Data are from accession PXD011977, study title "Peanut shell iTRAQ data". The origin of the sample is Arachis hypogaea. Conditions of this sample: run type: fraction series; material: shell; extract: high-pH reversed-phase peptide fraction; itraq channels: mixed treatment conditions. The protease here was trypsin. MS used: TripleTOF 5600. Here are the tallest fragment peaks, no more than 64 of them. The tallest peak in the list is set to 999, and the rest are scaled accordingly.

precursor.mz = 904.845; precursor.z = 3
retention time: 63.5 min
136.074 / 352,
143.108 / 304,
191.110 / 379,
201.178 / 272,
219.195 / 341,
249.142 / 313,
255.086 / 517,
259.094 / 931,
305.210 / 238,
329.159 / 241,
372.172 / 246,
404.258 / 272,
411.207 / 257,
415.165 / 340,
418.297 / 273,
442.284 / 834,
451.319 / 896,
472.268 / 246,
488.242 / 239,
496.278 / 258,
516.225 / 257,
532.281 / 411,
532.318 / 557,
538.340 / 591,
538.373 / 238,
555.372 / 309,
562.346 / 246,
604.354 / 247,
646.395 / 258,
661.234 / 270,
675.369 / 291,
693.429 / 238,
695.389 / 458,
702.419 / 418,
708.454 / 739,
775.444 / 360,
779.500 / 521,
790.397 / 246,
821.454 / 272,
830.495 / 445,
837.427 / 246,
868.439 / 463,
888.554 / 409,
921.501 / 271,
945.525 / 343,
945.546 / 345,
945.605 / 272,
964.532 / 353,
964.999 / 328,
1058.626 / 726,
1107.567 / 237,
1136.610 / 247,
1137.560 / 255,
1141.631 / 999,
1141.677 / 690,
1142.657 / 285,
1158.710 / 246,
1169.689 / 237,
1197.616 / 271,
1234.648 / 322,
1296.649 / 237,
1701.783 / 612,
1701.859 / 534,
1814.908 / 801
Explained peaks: 1141.63 y10 | 442.28 y4 | 1058.63 b7 | 538.34 y5-NH3 | 830.50 y7 | 702.42 y6 | 775.44 b4 | 945.55 b6 | 945.53 y8 | 555.37 y5 | 418.30 b1 | 646.40 b3 | 305.21 intact tag
Best hit: (itraq8)-LLDELGIVAEDVPVDQFLPLGR (confident, 99%)
Theoretical neutral mass: 2711.5052 Da; Intensity explained: 25%; Bond coverage: 11 of 21; Order not shown by the fragments: L2-D3, L5-G6, V8-V12, P13-V14, P19-R22